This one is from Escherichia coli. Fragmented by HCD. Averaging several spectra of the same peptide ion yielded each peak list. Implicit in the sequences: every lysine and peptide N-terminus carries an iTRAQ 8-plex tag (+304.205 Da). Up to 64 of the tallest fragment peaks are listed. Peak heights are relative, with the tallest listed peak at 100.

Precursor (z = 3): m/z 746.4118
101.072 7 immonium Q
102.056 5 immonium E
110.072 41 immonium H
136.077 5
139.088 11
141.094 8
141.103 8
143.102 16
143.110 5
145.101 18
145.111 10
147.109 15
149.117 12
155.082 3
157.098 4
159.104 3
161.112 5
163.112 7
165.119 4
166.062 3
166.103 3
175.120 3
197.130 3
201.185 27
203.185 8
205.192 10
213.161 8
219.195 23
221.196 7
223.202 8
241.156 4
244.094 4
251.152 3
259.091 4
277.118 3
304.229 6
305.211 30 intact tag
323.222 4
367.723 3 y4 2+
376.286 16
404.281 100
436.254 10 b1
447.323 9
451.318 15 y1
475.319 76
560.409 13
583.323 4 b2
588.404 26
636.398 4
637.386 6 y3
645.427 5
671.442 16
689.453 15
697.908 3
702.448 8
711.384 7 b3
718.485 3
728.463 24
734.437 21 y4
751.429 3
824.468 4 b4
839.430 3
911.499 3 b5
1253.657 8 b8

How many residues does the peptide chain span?
Residue count: 14.

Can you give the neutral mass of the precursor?
It comes to 2236.214 Da, via (m/z − 1.00728) × 3.

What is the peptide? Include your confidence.
#1 MFQLSVQDIHPGEK [near certain, 99%]

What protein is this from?
Multiphosphoryl transfer protein (fruB, P69811), residues 1 to 14.

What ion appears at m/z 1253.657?
m/z 1253.657, ion b8, the first 8 residues (MFQLSVQD), charge 1+.

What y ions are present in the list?
y1, y3 and y4.

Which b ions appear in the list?
b1, b2, b3, b4, b5 and b8.